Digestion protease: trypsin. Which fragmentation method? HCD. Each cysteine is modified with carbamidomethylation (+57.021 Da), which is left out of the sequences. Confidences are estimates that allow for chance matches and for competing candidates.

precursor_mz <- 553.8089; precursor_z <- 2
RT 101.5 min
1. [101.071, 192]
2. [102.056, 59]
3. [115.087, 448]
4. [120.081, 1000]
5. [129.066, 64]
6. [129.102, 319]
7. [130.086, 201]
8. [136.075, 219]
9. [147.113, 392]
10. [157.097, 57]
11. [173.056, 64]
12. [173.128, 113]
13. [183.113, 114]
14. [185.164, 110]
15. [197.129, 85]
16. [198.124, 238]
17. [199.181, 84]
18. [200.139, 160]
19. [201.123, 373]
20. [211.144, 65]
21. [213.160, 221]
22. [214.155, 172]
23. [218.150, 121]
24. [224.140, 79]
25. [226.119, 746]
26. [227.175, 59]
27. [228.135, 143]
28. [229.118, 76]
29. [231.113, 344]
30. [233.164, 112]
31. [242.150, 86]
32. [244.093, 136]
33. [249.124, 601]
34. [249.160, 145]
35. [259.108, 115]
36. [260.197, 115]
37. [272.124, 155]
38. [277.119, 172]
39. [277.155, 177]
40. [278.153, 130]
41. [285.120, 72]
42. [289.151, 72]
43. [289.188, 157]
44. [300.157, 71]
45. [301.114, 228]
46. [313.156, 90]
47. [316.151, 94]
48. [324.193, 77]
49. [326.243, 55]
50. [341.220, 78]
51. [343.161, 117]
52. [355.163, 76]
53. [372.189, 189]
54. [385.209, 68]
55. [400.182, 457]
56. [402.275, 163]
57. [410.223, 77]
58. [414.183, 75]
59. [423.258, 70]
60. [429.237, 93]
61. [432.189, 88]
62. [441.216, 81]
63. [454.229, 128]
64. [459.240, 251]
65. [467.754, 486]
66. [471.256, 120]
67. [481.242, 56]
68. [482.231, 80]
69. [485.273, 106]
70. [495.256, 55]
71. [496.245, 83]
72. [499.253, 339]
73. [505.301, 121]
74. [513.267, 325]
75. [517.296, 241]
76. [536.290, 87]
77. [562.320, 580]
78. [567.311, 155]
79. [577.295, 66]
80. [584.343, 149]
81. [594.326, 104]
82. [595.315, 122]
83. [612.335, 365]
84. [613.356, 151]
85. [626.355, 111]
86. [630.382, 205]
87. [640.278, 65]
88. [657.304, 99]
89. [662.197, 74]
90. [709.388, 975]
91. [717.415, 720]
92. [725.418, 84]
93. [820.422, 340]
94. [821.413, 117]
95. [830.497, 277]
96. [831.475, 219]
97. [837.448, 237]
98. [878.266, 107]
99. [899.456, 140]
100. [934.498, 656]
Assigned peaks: 147.11: y1 +K; 218.15: y2 +A; 289.19: y3 +A; 402.28: y4 +L; 517.30: y5 +D; 630.38: y6 +L; 717.42: y7 +S; 830.50: y8 +L; 277.12: b2 +EF; 129.10: y1-18; 130.09: y1-17; 200.14: y2-18; 201.12: y2-17; 613.36: y6-17; 259.11: b2-18; 372.19: b3-18; 102.06: a1; 249.12: a2; 300.16: DLA internal; 316.15: SLD internal; 429.24: LSLD internal; 120.08: imm. F
Candidate: EFLSLDLAAK (prob. 0.99)
Modifications: none | Cleavages seen: 8 of 9 | Observed mass: 1105.603 Da | Order not fixed by the main ion series: E1-F2